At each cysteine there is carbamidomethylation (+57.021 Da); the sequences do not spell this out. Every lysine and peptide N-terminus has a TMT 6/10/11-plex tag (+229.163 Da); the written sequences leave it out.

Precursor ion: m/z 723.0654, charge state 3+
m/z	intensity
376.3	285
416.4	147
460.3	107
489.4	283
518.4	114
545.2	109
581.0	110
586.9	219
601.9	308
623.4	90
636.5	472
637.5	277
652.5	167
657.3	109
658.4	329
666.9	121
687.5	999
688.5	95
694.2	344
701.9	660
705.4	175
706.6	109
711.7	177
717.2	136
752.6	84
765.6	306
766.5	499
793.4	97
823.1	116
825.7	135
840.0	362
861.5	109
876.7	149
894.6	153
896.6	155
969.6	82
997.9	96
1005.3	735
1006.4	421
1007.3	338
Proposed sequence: GSRPYESGPLEEFLK
Estimated confidence: secure, 99%
PTMs: only the fixed ones
Elemental formula: C93[13C]8H157N21[15N]2O29
Theoretical neutral mass: 2166.1727 Da
Error: +0.8 ppm
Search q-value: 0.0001
Protein: 85/88 kDa calcium-independent phospholipase A2 (PLA2G6, O60733)
Location: 551-565
Taxon: Homo sapiens
Observed mass: 2166.174 Da
Order not shown by the fragments: G1-E6, S7-P9
Interpreted peaks: 376.3 y1, 460.3 b6²⁺, 489.4 y2, 581.0 b9²⁺, 636.5 y3, 701.9 b11²⁺, 717.2 prec-H2O³⁺, 765.6 y4, 766.5 b12²⁺, 840.0 b13²⁺, 894.6 y5, 896.6 b14²⁺

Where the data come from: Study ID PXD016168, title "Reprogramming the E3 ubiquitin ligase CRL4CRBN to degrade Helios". The sample material stems from Homo sapiens. Cleavage enzyme: trypsin. For these measurements the instrument was Orbitrap Fusion Lumos and fragmentation was done by CID. Expect fragment mass errors of up to 0.5 m/z.